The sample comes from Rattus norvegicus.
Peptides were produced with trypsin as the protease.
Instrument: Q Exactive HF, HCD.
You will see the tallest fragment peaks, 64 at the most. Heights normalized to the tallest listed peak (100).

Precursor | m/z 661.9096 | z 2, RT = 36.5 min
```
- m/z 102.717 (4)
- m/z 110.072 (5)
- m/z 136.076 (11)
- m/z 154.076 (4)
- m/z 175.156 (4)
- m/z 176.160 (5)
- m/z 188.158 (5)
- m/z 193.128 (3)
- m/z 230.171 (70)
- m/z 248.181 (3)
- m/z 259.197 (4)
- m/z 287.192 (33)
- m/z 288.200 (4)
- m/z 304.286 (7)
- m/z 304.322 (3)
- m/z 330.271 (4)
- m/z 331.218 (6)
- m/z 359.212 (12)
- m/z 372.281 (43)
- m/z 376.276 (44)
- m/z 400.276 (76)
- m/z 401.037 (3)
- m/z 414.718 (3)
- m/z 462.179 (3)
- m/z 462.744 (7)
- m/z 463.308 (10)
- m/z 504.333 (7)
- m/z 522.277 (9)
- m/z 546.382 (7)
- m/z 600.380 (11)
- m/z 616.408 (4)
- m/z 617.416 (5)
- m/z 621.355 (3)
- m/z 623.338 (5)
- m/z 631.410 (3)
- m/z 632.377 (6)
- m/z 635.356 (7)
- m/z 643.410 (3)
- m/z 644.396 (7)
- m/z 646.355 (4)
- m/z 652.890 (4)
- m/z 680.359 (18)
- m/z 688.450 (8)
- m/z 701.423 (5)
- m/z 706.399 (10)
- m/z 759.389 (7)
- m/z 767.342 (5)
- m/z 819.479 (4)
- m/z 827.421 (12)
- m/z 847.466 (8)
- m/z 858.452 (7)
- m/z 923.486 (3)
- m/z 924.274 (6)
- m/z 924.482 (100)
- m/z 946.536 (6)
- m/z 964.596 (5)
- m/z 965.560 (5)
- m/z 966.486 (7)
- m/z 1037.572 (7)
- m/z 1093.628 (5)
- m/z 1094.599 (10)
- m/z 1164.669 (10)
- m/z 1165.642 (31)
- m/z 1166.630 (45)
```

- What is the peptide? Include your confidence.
  [TMT6plex]-EYLALQK[TMT6plex]
Confidence in the match: 0.98

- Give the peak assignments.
  230.171 (whole tag), 376.276 (y1), 359.212 (b1), 136.076 (immonium Y), 706.399 (b4), 522.277 (b2), 688.450 (y4), 635.356 (b3), 504.333 (y2), 331.218 (a1), 617.416 (y3), 964.596 (y6), 652.890 (precursor-H2O++), 819.479 (b5)